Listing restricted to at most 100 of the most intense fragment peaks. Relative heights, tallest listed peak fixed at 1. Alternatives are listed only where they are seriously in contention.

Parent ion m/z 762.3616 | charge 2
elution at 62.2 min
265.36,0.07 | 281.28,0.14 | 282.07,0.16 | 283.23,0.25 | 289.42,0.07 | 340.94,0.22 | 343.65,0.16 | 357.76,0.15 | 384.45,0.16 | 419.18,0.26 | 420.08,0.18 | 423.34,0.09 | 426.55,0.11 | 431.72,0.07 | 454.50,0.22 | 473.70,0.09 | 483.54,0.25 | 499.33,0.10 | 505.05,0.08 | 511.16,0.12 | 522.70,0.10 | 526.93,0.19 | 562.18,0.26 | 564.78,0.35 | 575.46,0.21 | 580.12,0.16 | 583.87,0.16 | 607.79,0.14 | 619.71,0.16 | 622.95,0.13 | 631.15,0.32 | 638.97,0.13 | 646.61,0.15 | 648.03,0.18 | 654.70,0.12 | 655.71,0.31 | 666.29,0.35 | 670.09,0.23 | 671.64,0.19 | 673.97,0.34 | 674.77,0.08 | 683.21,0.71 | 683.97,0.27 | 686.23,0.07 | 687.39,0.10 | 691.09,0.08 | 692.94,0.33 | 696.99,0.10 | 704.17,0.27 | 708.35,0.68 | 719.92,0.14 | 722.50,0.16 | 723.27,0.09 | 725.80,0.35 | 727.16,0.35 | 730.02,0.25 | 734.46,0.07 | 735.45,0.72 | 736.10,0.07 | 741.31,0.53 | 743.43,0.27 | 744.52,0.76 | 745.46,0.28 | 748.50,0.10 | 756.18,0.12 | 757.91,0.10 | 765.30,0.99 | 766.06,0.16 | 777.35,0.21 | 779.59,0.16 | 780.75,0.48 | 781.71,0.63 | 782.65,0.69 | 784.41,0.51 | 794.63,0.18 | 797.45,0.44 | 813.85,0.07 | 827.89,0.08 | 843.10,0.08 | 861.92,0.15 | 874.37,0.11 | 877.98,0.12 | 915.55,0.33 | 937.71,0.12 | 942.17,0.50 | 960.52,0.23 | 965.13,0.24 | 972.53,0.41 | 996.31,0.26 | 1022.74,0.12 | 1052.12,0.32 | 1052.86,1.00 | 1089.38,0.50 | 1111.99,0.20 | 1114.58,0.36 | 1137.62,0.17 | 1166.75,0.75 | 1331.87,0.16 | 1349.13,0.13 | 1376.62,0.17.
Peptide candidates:
1. GTAQNPDIYFQNR | very strong
PTMs: none
Molecular formula: C66H98N20O22
Explained intensity: 14%
Bond coverage: 6 of 12
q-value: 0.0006
From protein: Pyruvate:ferredoxin oxidoreductase (nifJ, A0ABQ0EAY1)
Location: 216-228
Organism: Desulfovibrio falkowii
Residues the ladder does not order: G1-A3, P6-I8, F10-Q11, N12-R13
Marked peaks:
y8 1052.86
y9 1166.75
b8 797.45
b9 960.52
b5-H2O 454.50
y8++ 526.93
y10++ 648.03
b12-H2O 1331.87
b8-H2O 779.59
y2 289.42

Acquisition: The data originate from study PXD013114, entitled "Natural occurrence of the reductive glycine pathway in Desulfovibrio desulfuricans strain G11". The biological material was derived from Desulfovibrio falkowii. Experimental condition: strain: G11 (DSM 7057); material: cells; medium: heterotrophic (acetate/H2/CO2/sulphate); time: late exponential phase. The sample was digested using trypsin. The mass spectrometer used was LTQ Orbitrap, with CID as the fragmentation method. Low-resolution MS/MS; allow 0.5 m/z on fragment masses.